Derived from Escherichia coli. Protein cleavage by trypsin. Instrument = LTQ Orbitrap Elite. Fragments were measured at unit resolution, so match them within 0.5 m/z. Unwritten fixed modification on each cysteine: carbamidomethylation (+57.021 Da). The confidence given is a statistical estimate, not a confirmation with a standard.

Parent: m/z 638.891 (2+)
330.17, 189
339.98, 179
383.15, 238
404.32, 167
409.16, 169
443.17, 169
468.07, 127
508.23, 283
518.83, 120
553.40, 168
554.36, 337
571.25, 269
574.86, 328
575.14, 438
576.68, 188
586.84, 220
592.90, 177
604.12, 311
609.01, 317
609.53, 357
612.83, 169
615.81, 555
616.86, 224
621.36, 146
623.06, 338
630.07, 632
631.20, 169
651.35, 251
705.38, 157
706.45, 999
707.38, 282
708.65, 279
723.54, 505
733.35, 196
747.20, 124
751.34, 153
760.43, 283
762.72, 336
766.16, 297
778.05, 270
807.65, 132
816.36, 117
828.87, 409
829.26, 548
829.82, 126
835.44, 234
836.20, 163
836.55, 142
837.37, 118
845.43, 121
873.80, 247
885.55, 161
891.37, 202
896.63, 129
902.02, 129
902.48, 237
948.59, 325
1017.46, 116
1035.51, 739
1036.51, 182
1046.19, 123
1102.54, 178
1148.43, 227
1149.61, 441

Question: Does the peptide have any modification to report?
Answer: No reportable modification.

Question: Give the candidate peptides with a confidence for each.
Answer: KLSLEPLIAHR
Probability correct: 99%

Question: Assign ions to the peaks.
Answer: 383.15 [y_3+] | 553.40 [b_5-H2O+] | 571.25 [b_5+] | 575.14 [y_10++] | 609.53 [y_5+] | 630.07 [prec-H2O++] | 651.35 [b_6-NH3+] | 706.45 [y_6+] | 707.38 [y_6+ M+1] | 835.44 [y_7+] | 948.59 [y_8+] | 1035.51 [y_9+] | 1036.51 [y_9+ M+1] | 1102.54 [b_10+]

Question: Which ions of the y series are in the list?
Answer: y3, y5, y6, y7, y8, y9 and y10.